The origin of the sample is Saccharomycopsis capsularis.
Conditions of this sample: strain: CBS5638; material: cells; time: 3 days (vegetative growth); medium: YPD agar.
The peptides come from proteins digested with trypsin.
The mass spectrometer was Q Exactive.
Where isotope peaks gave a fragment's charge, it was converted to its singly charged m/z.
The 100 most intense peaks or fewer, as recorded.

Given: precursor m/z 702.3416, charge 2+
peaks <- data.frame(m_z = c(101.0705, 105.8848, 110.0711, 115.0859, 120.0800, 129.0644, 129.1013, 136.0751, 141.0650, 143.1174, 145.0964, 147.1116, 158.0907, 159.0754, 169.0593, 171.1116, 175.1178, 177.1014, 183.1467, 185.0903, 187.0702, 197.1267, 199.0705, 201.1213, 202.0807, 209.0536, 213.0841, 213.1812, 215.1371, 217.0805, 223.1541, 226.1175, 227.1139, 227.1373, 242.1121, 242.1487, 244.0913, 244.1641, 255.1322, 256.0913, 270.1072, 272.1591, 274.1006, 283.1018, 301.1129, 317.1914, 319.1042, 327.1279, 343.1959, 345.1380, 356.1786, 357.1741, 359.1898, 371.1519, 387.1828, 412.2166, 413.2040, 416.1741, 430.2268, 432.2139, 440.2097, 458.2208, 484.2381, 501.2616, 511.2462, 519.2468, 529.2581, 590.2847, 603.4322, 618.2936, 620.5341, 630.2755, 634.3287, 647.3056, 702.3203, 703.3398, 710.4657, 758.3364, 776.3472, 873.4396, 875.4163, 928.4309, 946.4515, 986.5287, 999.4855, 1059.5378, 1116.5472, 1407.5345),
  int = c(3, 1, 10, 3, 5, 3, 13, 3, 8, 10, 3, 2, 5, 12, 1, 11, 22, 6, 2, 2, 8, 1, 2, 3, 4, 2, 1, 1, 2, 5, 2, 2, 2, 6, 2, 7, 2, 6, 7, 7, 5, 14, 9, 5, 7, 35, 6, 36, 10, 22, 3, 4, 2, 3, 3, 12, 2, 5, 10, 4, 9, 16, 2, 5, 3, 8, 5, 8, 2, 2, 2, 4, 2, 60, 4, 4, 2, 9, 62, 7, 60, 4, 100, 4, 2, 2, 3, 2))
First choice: ADTGIAVEGASDAAR (high, 99%)
Mods: none | Formula: C56H94N18O24 | Monoisotopic mass: 1402.6688 Da | Precursor mass error: -0.1 ppm | Intensity explained: 77% | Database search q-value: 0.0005 | Protein: Plasma membrane ATPase (DASC09_048750, A0AAV5QTI6) | Observed mass: 1402.669 Da | Residues the ladder does not order: A1-D2
Assigned peaks: 101.0705 (int(GA-CO)) | 129.0644 (int(GA)) | 143.1174 (int(GI-CO)) | 158.0907 (y1-NH3+) | 159.0754 (a2+) | 169.0593 (b2-H2O+) | 171.1116 (int(GI)) | 175.1178 (y1+) | 187.0702 (b2+) | 199.0705 (int(DT-H2O)) | 217.0805 (int(DT)) | 242.1487 (int(GIA)) | 256.0913 (int(DTG-H2O)) | 270.1072 (b3-H2O+) | 272.1591 (int(TGI)) | 274.1006 (int(DTG)) | 317.1914 (y3+) | 327.1279 (b4-H2O+) | 343.1959 (int(TGIA)) | 345.1380 (b4+) | 357.1741 (int(AVEG)) | 387.1828 (int(DTGI)) | 430.2268 (a5+) | 432.2139 (y4+) | 440.2097 (b5-H2O+) | 458.2208 (b5+) | 501.2616 (a6+) | 511.2462 (b6-H2O+) | 519.2468 (y5+) | 529.2581 (b6+) | 590.2847 (y6+) | 630.2755 (y7-NH3+) | 647.3056 (y7+) | 758.3364 (y8-H2O+) | 776.3472 (y8+) | 875.4163 (y9+) | 946.4515 (y10+) | 1059.5378 (y11+) | 1116.5472 (y12+)